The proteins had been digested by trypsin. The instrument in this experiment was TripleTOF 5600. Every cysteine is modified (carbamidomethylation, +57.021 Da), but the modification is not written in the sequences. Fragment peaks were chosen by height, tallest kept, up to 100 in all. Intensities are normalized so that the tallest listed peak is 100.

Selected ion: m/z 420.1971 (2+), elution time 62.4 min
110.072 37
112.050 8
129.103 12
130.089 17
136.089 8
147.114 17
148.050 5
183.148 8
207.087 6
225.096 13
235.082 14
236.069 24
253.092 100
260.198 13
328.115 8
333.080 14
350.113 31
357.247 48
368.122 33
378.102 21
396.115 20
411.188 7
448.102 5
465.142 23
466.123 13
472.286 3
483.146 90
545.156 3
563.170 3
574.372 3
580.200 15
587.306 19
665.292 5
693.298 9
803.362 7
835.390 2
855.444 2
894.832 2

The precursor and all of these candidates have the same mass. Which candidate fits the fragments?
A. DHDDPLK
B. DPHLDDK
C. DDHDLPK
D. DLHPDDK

It is A, DHDDPLK.

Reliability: 98%
Fragment matches: 253.092 is b2; 483.146 is b4; 357.247 is y3; 110.072 is imm(H); 368.122 is b3; 350.113 is b3-H2O; 465.142 is b4-H2O; 587.306 is y5; 130.089 is y1-NH3; 147.114 is y1; 580.200 is b5; 235.082 is b2-H2O; 225.096 is a2; 260.198 is y2; 129.103 is y1-H2O; 693.298 is b6; 328.115 is int DDP; 411.188 is parent-H2O^2; 665.292 is a6